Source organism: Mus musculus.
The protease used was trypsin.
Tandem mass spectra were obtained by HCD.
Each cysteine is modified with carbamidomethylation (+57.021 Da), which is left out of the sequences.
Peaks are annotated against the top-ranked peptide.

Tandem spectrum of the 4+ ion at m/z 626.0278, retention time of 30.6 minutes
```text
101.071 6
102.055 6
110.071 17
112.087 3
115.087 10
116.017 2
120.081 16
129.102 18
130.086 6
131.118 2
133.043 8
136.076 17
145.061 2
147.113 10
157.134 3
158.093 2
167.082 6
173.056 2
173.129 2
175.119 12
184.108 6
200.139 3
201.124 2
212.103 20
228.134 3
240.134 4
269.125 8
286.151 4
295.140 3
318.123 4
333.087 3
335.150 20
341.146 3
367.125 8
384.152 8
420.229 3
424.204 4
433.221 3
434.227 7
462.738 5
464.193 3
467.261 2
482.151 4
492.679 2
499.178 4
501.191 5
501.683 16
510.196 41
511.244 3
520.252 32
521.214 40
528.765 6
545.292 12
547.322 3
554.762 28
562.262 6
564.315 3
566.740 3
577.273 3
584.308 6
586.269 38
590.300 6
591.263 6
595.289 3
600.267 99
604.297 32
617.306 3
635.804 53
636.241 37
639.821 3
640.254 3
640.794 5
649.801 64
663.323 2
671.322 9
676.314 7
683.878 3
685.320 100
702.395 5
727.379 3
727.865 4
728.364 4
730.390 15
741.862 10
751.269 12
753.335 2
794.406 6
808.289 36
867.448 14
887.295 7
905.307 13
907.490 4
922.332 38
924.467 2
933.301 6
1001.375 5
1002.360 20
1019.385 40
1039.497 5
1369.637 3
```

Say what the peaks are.
m/z 175.119: y(1) +R
m/z 335.150: y(2) +C
m/z 464.193: y(3) +E
m/z 521.214: y(4) +G
m/z 636.241: y(5) +D
m/z 751.269: y(6) +D
m/z 808.289: y(7) +G
m/z 922.332: y(8) +N
m/z 1019.385: y(9) +P
m/z 510.196: y(9) 2+
m/z 566.740: y(10) 2+ +L
m/z 286.151: b(2) +ER
m/z 433.221: b(3) +F
m/z 617.306: b(5) +PS
m/z 730.390: b(6) +L
m/z 867.448: b(7) +H
m/z 434.227: b(7) 2+
m/z 924.467: b(8) +G
m/z 462.738: b(8) 2+
m/z 1039.497: b(9) +D
m/z 520.252: b(9) 2+
m/z 600.267: b(10) 2+ +C
m/z 649.801: b(11) 2+ +V
m/z 1369.637: b(12) +A
m/z 685.320: b(12) 2+
m/z 741.862: b(13) 2+ +L
m/z 158.093: y(1)-NH3
m/z 318.123: y(2)-NH3
m/z 905.307: y(8)-NH3
m/z 1001.375: y(9)-H2O
m/z 1002.360: y(9)-NH3
m/z 501.191: y(9)-H2O 2+
m/z 501.683: y(9)-NH3 2+
m/z 269.125: b(2)-NH3
m/z 511.244: b(9)-H2O 2+
m/z 591.263: b(10)-H2O 2+
m/z 640.794: b(11)-H2O 2+
m/z 676.314: b(12)-H2O 2+
m/z 102.055: a(1)
m/z 702.395: a(6)
m/z 145.061: int. GD-CO
m/z 173.056: int. GD
m/z 173.129: int. SL-CO
m/z 184.108: int. PN-CO
m/z 201.124: int. SL
m/z 212.103: int. PN
m/z 333.087: int. GDC
m/z 384.152: int. PNGD
m/z 499.178: int. PNGDD
m/z 110.071: immonium H
m/z 112.087: immonium R-NH3
m/z 120.081: immonium F
m/z 133.043: immonium C(cam)

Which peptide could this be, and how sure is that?
ERFPSLHGDCVALPNGDDGECR
Chance of being right: 0.99

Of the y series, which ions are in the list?
y1, y2, y3, y4, y5, y6, y7, y8, y9 and y10.

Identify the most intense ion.
The m/z 685.320 peak is b(12) 2+, meaning the first 12 residues (ERFPSLHGDCVA), charge 2+.